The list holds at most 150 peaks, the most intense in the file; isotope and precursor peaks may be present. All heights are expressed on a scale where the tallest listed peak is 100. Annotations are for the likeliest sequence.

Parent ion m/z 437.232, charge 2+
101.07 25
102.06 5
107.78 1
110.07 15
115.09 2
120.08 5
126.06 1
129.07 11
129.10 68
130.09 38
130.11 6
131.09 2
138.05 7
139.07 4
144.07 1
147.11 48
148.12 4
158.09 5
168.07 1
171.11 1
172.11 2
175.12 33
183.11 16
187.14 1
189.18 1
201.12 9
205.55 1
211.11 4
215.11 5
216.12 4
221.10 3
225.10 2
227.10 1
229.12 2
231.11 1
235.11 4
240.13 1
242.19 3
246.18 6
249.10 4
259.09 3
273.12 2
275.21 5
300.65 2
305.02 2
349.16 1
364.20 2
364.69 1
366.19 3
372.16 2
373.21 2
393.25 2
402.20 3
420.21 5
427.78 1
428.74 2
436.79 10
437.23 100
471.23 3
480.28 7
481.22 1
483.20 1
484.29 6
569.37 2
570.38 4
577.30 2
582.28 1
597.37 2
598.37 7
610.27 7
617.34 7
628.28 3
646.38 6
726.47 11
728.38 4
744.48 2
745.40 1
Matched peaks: 147.11 [y1 +K] | 246.18 [y2 +V] | 393.25 [y3 +F] | 480.28 [y4 +S] | 617.34 [y5 +H] | 745.40 [y6 +Q] | 373.21 [y6++] | 129.07 [b2 +GA] | 481.22 [b5 +QHS] | 628.28 [b6 +F] | 129.10 [y1-H2O] | 130.09 [y1-NH3] | 728.38 [y6-NH3] | 364.20 [y6-H2O++] | 364.69 [y6-NH3++] | 610.27 [b6-H2O] | 101.07 [a2] | 437.23 [p++] | 225.10 [int(HS)] | 235.11 [int(SF)] | 372.16 [int(HSF)] | 471.23 [int(HSFV)] | 110.07 [immonium H] | 120.08 [immonium F] | 130.11 [y1-H2O iso1] | 131.09 [y1-NH3 iso1] | 148.12 [y1 iso1]
Sequence: GAQHSFVK
Estimated probability: 99%
Competing matches: none close
Formula: C39H60N12O11
Intensity explained: 65%
Source protein: Uncharacterized oxidoreductase YmfI (ymfI, O31767)
Location: 155-162
Taxon: Bacillus subtilis
Order not shown by the fragments: G1-A2

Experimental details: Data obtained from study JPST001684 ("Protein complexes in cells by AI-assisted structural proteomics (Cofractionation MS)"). Organism(s): Bacillus subtilis subsp. subtilis str. 168. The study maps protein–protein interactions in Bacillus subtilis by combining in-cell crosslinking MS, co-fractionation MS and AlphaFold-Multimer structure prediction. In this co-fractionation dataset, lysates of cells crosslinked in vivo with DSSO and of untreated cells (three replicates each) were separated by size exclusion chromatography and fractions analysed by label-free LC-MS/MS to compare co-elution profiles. Sample details: strain: 168. Digestion of the proteins employed trypsin. Acquired on Q Exactive.